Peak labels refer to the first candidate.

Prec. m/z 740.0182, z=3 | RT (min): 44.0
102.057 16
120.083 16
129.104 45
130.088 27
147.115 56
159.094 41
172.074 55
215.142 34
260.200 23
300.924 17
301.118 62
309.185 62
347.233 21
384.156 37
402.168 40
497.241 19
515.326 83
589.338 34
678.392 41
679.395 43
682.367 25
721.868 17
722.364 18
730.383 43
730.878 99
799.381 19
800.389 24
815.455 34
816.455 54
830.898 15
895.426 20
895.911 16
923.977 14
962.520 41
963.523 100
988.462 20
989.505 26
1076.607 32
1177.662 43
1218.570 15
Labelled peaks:
102.057 → a1
130.088 → y1-NH3
147.115 → y1
159.094 → imm(W)
215.142 → a2
830.898 → y14²⁺
988.462 → y16²⁺
Sequence: ELWEESGRYETYGPNLM(+15.99)K - 60%; alternatively another sequence or form - 40%

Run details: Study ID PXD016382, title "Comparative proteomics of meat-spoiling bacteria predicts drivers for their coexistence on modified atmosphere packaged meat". Sample details: material: bacterial cells; medium: meat simulation medium; time: exponential growth phase. The protein sample was treated with trypsin for digestion. For these measurements the instrument was Q Exactive HF-X and fragmentation was done by HCD.